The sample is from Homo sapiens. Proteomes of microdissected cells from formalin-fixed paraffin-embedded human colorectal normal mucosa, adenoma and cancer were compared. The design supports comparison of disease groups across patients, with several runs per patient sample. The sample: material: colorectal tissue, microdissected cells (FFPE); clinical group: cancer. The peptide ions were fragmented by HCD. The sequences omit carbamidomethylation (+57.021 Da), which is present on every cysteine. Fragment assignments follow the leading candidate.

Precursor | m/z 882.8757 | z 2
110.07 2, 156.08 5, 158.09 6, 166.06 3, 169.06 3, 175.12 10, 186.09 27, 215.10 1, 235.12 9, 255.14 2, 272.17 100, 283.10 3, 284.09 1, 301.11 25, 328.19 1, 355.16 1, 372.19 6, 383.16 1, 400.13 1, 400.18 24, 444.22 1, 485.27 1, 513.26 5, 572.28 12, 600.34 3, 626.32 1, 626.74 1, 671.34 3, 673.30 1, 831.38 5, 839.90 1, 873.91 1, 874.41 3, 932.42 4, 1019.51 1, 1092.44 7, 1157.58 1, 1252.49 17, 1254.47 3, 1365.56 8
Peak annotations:
m/z 175.12: y1
m/z 272.17: y2
m/z 444.22: y4
m/z 572.28: y6
m/z 671.34: y7
m/z 831.38: y8
m/z 932.42: y9
m/z 1252.49: y11
m/z 626.74: y11++
m/z 1365.56: y12
m/z 186.09: b2
m/z 301.11: b3
m/z 400.18: b4
m/z 673.30: b6
m/z 255.14: y2-NH3
m/z 169.06: b2-NH3
m/z 283.10: b3-H2O
m/z 284.09: b3-NH3
m/z 383.16: b4-NH3
m/z 158.09: a2
m/z 372.19: a4
m/z 215.10: internal DV
m/z 328.19: internal DVI
Putative peptide: NADVICCTCVGAGDPR [high]
Modifications: only the fixed ones
Molecular formula: C68H113N23O26S3
Monoisotopic mass: 1763.7389 Da
Intensity explained: 84%
From protein: Regulator of nonsense transcripts 1 (UPF1, Q92900)
Observed mass: 1763.737 Da